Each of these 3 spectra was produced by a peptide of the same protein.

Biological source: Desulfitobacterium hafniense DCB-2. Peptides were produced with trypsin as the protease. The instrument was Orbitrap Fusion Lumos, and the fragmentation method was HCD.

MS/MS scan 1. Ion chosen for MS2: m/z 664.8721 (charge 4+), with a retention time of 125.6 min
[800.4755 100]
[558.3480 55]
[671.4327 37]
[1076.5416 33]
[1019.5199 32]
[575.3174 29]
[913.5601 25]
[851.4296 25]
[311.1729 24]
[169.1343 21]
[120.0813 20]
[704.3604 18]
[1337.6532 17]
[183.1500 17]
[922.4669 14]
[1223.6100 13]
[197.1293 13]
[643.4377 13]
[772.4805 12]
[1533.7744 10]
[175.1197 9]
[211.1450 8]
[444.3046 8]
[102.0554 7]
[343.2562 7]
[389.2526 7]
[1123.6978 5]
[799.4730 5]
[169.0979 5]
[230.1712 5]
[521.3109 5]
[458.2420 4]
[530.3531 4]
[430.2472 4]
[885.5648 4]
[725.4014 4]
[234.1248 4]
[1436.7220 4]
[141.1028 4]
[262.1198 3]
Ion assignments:
| m/z | ion |
|---|---|
| 175.12 | y1 |
| 389.25 | y3 |
| 575.32 | y5 |
| 704.36 | y6 |
| 851.43 | y7 |
| 922.47 | y8 |
| 1019.52 | y9 |
| 1076.54 | y10 |
| 1223.61 | y11 |
| 1337.65 | y12 |
| 1436.72 | y13 |
| 1533.77 | y14 |
| 343.26 | b1 |
| 444.30 | b2 |
| 558.35 | b3 |
| 671.43 | b4 |
| 800.48 | b5 |
| 913.56 | b6 |
| 1123.70 | b8 |
| 530.35 | a3 |
| 643.44 | a4 |
| 772.48 | a5 |
| 885.56 | a6 |
| 141.10 | int. PA-CO |
| 169.10 | int. PA |
| 169.13 | int. PV-CO |
| 183.15 | int. IP-CO |
| 197.13 | int. PV |
| 211.15 | int. IP |
| 234.12 | int. NF-CO |
| 262.12 | int. NF |
| 311.17 | int. PVN |
| 458.24 | int. PVNF |
| 521.31 | int. PIPVN |
| 102.06 | immonium E |
| 120.08 | immonium F |
| 230.17 | cleaved tag |
Possible peptides:
#1 [TMT6plex]-LTNIEIPIPVNFGPAFEGETIR, probability 99%

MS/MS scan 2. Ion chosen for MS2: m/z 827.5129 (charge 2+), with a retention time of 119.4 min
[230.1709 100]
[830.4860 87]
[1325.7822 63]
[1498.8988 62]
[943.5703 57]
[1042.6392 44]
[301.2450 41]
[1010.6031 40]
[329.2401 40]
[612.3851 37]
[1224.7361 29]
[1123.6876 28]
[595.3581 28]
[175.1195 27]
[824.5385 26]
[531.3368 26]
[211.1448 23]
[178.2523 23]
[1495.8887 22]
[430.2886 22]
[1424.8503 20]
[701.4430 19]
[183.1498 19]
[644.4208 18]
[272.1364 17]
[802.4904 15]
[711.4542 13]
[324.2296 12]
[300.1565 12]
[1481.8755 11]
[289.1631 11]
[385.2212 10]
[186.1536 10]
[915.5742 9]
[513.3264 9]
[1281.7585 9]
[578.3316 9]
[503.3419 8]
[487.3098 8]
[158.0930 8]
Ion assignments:
| m/z | ion |
|---|---|
| 175.12 | y1 |
| 289.16 | y2 |
| 612.39 | y5 |
| 711.45 | y6 |
| 824.54 | y7 |
| 1010.60 | y9 |
| 1123.69 | y10 |
| 1224.74 | y11 |
| 1325.78 | y12 |
| 329.24 | b1 |
| 430.29 | b2 |
| 531.34 | b3 |
| 644.42 | b4 |
| 701.44 | b5 |
| 830.49 | b6 |
| 943.57 | b7 |
| 1042.64 | b8 |
| 158.09 | y1-NH3 |
| 272.14 | y2-NH3 |
| 385.22 | y3-NH3 |
| 595.36 | y5-NH3 |
| 513.33 | b3-H2O |
| 301.25 | a1 |
| 503.34 | a3 |
| 802.49 | a6 |
| 915.57 | a7 |
| 183.15 | int. PL-CO |
| 211.14 | int. PL |
| 300.16 | int. LGE |
| 324.23 | int. PLL |
| 230.17 | cleaved tag |
Possible peptides:
#1 [TMT6plex]-VTTLGELVPLLNR, probability 99%

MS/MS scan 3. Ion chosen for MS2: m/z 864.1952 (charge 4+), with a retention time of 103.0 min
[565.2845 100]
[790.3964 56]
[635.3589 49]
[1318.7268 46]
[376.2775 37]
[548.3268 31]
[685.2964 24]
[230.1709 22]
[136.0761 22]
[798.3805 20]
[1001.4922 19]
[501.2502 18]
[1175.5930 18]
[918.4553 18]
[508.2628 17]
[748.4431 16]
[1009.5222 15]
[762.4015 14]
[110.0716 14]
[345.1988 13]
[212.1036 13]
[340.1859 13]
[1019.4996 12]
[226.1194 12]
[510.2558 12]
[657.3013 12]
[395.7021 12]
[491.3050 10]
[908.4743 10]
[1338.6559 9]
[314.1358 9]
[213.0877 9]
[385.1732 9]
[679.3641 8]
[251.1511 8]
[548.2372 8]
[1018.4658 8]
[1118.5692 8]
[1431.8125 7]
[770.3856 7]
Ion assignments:
| m/z | ion |
|---|---|
| 376.28 | y1 |
| 491.31 | y2 |
| 548.33 | y3 |
| 635.36 | y4 |
| 748.44 | y5 |
| 908.47 | y6 |
| 1009.52 | y7 |
| 1318.73 | y10 |
| 1431.81 | y11 |
| 345.20 | b1 |
| 508.26 | b2 |
| 565.28 | b3 |
| 790.40 | b5 |
| 918.46 | b6 |
| 1019.50 | b7 |
| 1118.57 | b8 |
| 1175.59 | b9 |
| 1338.66 | b10 |
| 1001.49 | b7-H2O |
| 762.40 | a5 |
| 213.09 | int. PD |
| 226.12 | int. PQ |
| 251.15 | int. HL |
| 314.14 | int. PDT |
| 385.17 | int. PDTA |
| 548.24 | int. PDTAY |
| 685.30 | int. PDTAYH |
| 110.07 | immonium H |
| 136.08 | immonium Y |
| 230.17 | cleaved tag |
Possible peptides:
#1 [TMT6plex]-DYGPQQTVGYPDTAYHLPVITC[Carbamidomethyl]LSGDK[TMT6plex], probability 99%

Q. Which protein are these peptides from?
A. CO-methylating acetyl-CoA synthase (Dhaf_2797, B8FXA2).

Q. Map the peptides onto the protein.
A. DYGPQQTVGYPDTAYHLPVITCLSGDK (46-72), VTTLGELVPLLNR (73-85), LTNIEIPIPVNFGPAFEGETIR (310-331).

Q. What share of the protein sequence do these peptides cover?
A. Coverage: 62 of 726 residues, 9%.